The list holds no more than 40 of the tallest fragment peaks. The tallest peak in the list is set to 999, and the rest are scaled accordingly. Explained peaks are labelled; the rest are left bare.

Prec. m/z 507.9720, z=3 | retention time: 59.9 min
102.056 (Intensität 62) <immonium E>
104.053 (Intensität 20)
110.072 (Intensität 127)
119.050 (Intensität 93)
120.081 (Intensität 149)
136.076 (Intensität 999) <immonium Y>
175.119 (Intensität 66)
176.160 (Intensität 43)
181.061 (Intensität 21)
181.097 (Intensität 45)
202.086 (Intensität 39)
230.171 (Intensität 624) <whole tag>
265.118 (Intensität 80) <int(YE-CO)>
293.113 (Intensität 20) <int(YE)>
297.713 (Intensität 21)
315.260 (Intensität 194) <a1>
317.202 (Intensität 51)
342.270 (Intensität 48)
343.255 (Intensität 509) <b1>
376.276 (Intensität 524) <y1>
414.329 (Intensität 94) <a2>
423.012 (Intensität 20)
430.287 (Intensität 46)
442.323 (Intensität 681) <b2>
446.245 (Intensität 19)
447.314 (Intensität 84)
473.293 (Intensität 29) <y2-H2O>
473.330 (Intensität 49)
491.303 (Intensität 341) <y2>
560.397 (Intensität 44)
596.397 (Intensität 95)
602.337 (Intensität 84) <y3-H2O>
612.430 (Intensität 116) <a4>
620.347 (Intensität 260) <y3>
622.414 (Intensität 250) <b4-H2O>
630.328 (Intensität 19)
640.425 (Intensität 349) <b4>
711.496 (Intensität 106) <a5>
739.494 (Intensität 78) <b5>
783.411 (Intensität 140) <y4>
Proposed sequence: [TMT6plex]-IVPTVYEDK[TMT6plex] (99%)
Elemental formula: C65[13C]8H118N12[15N]2O20 | Monoisotopic mass: 1520.8856 Da | Mass error: +5.6 ppm | Protein: Endoplasmic reticulum-Golgi intermediate compartment protein 1 (Ergic1, Q9DC16) | Species: Mus musculus | Order taken from the database: P3-T4

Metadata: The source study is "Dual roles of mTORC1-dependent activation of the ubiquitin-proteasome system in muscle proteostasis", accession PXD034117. Biological source: Mus musculus. Experimental condition: material: skeletal muscle. Protein digestion was performed with trypsin. The instrument in this experiment was Q Exactive HF.